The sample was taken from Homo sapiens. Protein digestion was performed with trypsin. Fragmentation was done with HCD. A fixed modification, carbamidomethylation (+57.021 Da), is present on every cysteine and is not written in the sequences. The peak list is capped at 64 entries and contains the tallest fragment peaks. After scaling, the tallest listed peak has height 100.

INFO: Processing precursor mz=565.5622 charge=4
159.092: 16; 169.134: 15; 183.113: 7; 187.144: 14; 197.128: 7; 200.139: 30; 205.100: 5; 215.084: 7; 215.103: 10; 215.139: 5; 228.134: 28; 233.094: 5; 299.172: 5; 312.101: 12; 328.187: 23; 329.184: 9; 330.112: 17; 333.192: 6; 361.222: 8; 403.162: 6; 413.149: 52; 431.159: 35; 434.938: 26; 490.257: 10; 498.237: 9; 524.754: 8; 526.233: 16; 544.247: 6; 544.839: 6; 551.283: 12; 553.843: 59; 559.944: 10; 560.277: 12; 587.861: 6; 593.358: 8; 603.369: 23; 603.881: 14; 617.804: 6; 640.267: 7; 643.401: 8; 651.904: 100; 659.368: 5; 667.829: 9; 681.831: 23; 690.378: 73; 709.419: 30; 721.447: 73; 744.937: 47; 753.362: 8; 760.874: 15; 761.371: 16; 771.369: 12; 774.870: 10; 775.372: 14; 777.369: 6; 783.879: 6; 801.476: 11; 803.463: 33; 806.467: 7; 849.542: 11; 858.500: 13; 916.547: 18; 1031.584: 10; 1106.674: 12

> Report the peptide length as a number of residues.
Residues: 21.

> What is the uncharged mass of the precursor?
Computed: 2258.220 Da. Method: (m/z − 1.00728) × 4.

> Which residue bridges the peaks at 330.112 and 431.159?
Gap 101.047: threonine (T), residue mass 101.048.

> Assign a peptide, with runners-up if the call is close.
(pyro)-QSMTLNLADPVGSLKPHLRAK
Conf.: 99%

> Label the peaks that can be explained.
721.447 y6 | 849.542 y7 | 1106.674 y10 | 553.843 y10^2+ | 651.904 y12^2+ | 434.938 y12^3+ | 709.419 y13^2+ | 744.937 y14^2+ | 801.476 y15^2+ | 858.500 y16^2+ | 330.112 b3 | 431.159 b4 | 544.247 b5 | 771.369 b7 | 200.139 y2-18 | 544.839 y10-18^2+ | 312.101 b3-18 | 413.149 b4-18 | 526.233 b5-18 | 753.362 b7-18 | 403.162 a4 | 169.134 int(PV-28) | 187.144 int(TL-28) | 197.128 int(PV) | 205.100 int(MT-28) | 215.084 int(MT-18) | 215.139 int(TL) | 228.134 int(LN) | 233.094 int(MT) | 299.172 int(NLA) | 329.184 int(TLN)

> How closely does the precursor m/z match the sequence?
The calculated m/z comes out at 565.5624, for an error of -0.4 ppm.

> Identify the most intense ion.
m/z 651.904 is identified as y12^2+, representing the last 12 residues (PVGSLKPHLRAK), charge 2+.

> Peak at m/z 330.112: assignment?
The peak at m/z 330.112 is assigned to b3, which represents the first 3 residues (QSM), charge 1+.

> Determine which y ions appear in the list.
y6, y7, y10, y12, y13, y14, y15 and y16.